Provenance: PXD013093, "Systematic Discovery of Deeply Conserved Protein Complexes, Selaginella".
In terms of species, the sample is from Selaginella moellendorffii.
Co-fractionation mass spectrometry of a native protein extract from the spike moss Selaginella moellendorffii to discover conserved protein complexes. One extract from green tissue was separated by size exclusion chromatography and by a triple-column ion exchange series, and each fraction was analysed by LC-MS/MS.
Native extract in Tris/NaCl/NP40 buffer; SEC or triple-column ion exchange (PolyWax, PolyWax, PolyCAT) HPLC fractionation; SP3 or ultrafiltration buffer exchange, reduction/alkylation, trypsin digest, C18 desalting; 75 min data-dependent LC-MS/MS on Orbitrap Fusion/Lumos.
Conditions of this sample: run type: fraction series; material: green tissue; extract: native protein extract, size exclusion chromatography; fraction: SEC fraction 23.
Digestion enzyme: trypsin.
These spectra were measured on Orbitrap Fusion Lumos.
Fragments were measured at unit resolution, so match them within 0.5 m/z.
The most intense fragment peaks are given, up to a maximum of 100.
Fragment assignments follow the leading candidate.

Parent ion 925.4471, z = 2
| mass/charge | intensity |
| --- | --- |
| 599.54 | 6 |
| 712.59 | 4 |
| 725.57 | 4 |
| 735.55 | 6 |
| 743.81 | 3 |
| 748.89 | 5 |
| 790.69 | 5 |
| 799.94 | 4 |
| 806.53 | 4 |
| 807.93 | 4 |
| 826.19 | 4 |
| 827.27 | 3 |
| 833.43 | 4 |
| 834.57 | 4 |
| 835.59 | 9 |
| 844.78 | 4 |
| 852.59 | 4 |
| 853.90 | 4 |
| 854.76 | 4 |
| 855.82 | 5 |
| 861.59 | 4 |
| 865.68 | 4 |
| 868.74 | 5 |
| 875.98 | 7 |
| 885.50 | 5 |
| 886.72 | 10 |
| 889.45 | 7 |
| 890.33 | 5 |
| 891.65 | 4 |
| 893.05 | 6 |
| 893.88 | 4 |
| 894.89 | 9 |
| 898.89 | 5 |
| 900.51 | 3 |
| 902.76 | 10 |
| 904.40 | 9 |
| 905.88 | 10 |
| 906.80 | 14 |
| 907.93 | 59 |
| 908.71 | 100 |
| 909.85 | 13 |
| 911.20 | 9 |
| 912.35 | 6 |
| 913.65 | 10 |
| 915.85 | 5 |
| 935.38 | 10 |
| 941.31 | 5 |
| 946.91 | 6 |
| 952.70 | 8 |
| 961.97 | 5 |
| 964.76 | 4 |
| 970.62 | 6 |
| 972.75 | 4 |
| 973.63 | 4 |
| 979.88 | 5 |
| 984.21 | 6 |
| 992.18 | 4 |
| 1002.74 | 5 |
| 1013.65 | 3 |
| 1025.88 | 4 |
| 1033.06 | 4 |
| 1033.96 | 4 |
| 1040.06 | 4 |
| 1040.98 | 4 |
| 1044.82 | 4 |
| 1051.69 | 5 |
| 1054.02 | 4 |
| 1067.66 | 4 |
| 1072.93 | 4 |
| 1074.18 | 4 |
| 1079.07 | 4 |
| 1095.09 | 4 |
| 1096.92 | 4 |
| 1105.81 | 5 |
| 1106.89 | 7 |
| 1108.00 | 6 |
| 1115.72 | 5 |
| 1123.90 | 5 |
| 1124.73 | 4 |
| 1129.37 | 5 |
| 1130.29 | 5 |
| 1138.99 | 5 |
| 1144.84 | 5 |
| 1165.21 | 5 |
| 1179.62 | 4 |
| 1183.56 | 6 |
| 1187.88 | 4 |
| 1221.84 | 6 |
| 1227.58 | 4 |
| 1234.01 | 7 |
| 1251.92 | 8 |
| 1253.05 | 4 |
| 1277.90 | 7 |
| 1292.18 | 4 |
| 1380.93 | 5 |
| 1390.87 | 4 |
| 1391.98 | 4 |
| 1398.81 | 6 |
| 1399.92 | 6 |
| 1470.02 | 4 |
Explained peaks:
886.72	y8
1251.92	b12
1277.90	y11
599.54	y5
1380.93	b13-H2O
1051.69	b10
712.59	y6
1253.05	b12 13C
1391.98	y12 13C
1470.02	b14
964.76	b9
1390.87	y12
Assignment: TASTVIDEFSSLFASQF
Certainty: 30%
Observed mass: 1848.880 Da